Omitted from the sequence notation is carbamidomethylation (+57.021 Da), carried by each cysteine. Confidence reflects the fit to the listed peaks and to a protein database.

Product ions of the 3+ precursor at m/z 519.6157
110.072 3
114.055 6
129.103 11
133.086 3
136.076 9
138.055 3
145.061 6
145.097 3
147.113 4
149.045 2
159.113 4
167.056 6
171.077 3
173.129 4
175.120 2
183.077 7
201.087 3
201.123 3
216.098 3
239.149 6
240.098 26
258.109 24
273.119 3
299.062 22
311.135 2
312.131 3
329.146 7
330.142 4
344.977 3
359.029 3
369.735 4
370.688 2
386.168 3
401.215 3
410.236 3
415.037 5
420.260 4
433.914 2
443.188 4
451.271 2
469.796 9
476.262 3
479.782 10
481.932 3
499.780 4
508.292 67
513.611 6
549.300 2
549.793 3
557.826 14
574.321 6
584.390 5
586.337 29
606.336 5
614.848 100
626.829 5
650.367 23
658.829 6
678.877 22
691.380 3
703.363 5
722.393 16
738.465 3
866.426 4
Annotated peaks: 175.120: y1 | 451.271: y9++ | 479.782: y10++ | 508.292: y11++ | 557.826: y12++ | 586.337: y13++ | 614.848: y14++ | 650.367: y15++ | 433.914: y15+++ | 678.877: y16++ | 722.393: y17++ | 481.932: y17+++ | 114.055: b1 | 201.087: b2 | 258.109: b3 | 329.146: b4 | 386.168: b5 | 443.188: b6 | 499.780: y11-NH3++ | 606.336: y14-NH3++ | 183.077: b2-H2O | 240.098: b3-H2O | 311.135: b4-H2O | 513.611: precursor-H2O+++ | 145.061: int. SG | 216.098: int. SGA | 273.119: int. SGAG
Top hit: [Acetyl]-ASGAGGVGGGGGGKIRTR
Certainty: 99%
Modified residues: acetylation on the N-terminus
Calculated mass: 1555.8179 Da
Error: +4.7 ppm
Backbone bonds with an ion: 10 of 17
From protein: Nuclear pore complex protein Nup153 (NUP153, P49790)
Residues: 2-19
Organism: Homo sapiens
Measured neutral mass: 1555.825 Da

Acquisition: Sample organism: Homo sapiens. Sample conditions: material: glioblastoma cell line cells. For these spectra the fragmentation method was HCD.